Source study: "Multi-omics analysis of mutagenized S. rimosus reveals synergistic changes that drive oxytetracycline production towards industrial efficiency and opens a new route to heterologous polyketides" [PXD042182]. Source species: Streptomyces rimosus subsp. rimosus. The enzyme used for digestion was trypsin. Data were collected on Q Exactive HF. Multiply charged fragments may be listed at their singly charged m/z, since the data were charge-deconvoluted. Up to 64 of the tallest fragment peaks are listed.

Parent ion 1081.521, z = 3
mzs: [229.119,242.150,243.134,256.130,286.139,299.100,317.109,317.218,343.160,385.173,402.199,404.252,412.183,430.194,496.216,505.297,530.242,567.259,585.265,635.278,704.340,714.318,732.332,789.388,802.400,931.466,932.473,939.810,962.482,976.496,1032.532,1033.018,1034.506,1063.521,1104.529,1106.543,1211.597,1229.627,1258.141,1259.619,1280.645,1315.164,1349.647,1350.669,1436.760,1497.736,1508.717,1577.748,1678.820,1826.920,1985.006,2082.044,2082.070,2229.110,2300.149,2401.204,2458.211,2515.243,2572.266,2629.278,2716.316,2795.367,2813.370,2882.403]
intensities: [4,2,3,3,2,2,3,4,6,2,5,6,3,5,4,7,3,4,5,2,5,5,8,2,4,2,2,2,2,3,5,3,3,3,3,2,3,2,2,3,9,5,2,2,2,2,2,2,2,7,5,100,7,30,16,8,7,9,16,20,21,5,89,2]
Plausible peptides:
* DIGGSPSGGGGTAFPGTGWFRPGQSSGYVTSLGK - very strong, 99%
Explained intensity: 81%
Bonds covered: 20 of 33
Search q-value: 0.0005
Source protein: NlpC/P60 domain-containing protein (SRIMR7_26005, A0ABY3Z630)
Species: Streptomyces rimosus
Measured neutral mass: 3241.541 Da
Residues whose order the peaks leave open: D1-I2, G16-T17, G18-F20, P22-V29, L32-K34
Matched peaks:
| m/z | ion |
|---|---|
| 229.119 | b_2 |
| 256.130 | int. PGT |
| 286.139 | b_3 |
| 317.218 | y_3 |
| 343.160 | b_4 |
| 402.199 | a_5 |
| 404.252 | y_4 |
| 412.183 | b_5-18 |
| 430.194 | b_5 |
| 505.297 | y_5 |
| 1032.532 | y_20-18(2+) |
| 1033.018 | y_20-17(2+) |
| 1106.543 | y_21-17(2+) |
| 1229.627 | y_24(2+) |
| 1258.141 | y_25(2+) |
| 1280.645 | y_13 |
| 1315.164 | y_27(2+) |
| 1349.647 | y_28-18(2+) |
| 1436.760 | y_14 |
| 1826.920 | y_17 |
| 1985.006 | y_19 |
| 2082.044 | y_20 |
| 2229.110 | y_21 |
| 2300.149 | y_22 |
| 2401.204 | y_23 |
| 2458.211 | y_24 |
| 2515.243 | y_25 |
| 2572.266 | y_26 |
| 2629.278 | y_27 |
| 2716.316 | y_28 |
| 2795.367 | y_29-18 |
| 2813.370 | y_29 |
| 2882.403 | y_30-18 |